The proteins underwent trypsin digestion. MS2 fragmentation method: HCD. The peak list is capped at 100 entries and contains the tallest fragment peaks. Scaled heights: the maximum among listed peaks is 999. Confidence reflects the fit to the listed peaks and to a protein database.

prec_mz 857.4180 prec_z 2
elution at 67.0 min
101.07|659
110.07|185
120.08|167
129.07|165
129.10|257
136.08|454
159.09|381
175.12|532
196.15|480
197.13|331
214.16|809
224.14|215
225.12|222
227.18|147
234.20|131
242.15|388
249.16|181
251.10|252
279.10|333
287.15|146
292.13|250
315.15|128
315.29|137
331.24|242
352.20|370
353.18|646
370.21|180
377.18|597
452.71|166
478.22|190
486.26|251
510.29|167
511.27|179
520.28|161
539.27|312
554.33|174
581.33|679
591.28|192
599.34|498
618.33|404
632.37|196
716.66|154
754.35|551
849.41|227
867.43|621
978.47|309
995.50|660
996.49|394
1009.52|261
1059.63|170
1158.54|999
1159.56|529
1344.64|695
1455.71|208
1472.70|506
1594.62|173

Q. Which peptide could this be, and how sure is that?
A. QIQWYQLYVN[+0.9840]SDR
Posterior probability: 98%
Next best: none

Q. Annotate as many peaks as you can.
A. 101.07 = a1; 136.08 = imm Y; 159.09 = imm W; 175.12 = y1; 214.16 = a2; 224.14 = b2-H2O; 225.12 = b2-NH3; 242.15 = b2; 292.13 = internal-YQ; 315.15 = internal-QW; 352.20 = b3-H2O; 353.18 = b3-NH3; 370.21 = b3; 377.18 = y3; 539.27 = b4-NH3; 591.28 = y5; 754.35 = y6; 849.41 = y7-H2O; 867.43 = y7; 978.47 = y8-NH3; 995.50 = y8; 1158.54 = y9; 1344.64 = y10; 1472.70 = y11

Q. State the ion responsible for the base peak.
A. The ion observed at m/z 1158.54 is y9. It represents the last 9 residues (YQLYVNSDR), charge 1+.

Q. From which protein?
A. L-lactate dehydrogenase (cytochrome) (CYB2, P00175), residues 327 to 339.

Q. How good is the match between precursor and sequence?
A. The theoretical m/z is 857.4152, which gives an error of +3.3 ppm.

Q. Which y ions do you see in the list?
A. y1, y3, y5, y6, y7, y8, y9, y10 and y11.